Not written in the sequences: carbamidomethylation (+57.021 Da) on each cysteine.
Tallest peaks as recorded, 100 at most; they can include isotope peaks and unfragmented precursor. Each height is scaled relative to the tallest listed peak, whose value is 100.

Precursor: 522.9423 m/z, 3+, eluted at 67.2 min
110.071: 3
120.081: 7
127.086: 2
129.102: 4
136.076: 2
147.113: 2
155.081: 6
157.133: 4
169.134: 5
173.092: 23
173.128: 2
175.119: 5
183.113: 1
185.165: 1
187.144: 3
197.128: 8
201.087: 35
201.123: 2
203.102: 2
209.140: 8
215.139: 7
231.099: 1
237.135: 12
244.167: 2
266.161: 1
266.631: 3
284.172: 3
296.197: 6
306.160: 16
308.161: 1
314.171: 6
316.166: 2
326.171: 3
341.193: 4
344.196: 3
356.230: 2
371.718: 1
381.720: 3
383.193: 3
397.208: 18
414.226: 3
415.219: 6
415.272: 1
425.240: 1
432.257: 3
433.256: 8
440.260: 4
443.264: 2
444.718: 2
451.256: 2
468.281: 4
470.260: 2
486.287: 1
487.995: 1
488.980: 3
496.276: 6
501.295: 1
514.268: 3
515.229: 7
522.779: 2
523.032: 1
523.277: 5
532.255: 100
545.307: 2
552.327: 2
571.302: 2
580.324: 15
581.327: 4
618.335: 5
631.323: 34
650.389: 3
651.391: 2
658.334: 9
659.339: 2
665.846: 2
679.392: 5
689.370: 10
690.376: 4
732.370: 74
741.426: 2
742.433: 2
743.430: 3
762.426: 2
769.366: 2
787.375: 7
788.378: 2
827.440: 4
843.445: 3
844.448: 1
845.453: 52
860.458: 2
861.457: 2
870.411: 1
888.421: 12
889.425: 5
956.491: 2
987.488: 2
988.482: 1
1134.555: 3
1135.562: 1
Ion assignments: 147.113 y1 | 284.172 y2 | 341.193 y3 | 440.260 y4 | 571.302 y5 | 658.334 y6 | 787.375 y7 | 888.421 y8 | 444.718 y8 2+ | 987.488 y9 | 1134.555 y10 | 665.846 y12 2+ | 237.135 b2 | 433.256 b4 | 580.324 b5 | 679.392 b6 | 129.102 y1-H2O | 266.161 y2-H2O | 769.366 y7-H2O | 870.411 y8-H2O | 762.426 b7-H2O | 381.720 b7-H2O 2+ | 209.140 a2 | 552.327 a5 | 110.071 imm. H | 120.081 imm. F | 581.327 b5 isotope | 659.339 y6 isotope | 788.378 y7 isotope | 889.425 y8 isotope | 1135.562 y10 isotope
Ranked matches:
* HVPVFVTESMVGHK, probability 99%
Error: +1.7 ppm; Matched intensity: 21%; Organism: Mycobacterium tuberculosis; Neutral mass: 1565.805 Da
Likely interfering peptide: AELTVPEMR/2 at m/z 523.27, with 175.119 y1 | 201.087 b2 | 306.160 y2 | 314.171 b3 | 415.219 b4 | 532.255 y4 | 631.323 y5 | 732.370 y6 | 845.453 y7

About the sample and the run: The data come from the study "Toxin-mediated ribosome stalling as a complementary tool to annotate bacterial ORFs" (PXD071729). Species: Mycobacterium tuberculosis H37Rv. Protease used: trypsin. Mass spectrometer: Orbitrap Eclipse.